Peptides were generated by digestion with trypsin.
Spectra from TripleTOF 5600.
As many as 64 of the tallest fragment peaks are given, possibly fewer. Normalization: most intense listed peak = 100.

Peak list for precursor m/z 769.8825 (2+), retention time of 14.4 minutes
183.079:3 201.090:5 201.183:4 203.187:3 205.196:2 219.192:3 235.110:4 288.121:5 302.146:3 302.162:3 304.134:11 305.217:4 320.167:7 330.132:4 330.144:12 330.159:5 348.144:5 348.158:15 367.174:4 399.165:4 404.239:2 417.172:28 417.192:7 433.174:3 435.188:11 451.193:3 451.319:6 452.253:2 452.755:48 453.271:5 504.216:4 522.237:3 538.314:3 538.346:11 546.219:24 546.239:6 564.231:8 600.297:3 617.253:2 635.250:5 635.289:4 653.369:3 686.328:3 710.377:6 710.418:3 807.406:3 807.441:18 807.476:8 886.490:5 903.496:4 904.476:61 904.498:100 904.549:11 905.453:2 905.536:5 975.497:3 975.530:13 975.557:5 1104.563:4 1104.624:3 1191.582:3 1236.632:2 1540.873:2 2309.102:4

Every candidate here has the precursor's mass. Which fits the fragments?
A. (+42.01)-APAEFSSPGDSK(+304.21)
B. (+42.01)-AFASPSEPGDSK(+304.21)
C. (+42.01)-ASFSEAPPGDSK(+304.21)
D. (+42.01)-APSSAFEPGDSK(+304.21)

Chosen: C ((+42.01)-ASFSEAPPGDSK(+304.21)). How many b and y ions match? 4 for A, 4 for B, 12 for C and 4 for D.

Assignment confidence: confident
Peak annotations: y(6) 904.498, y(6)(2+) 452.755, b(4)-H2O 417.172, b(5)-H2O 546.219, y(5) 807.441, b(3) 348.158, y(7) 975.530, b(3)-H2O 330.144, y(2) 538.346, b(4) 435.188, b(5) 564.231, y(1) 451.319, y(6)-H2O 886.490, b(2) 201.090, y(8) 1104.563, y(3) 653.369, b(2)-H2O 183.079, b(6)-H2O 617.253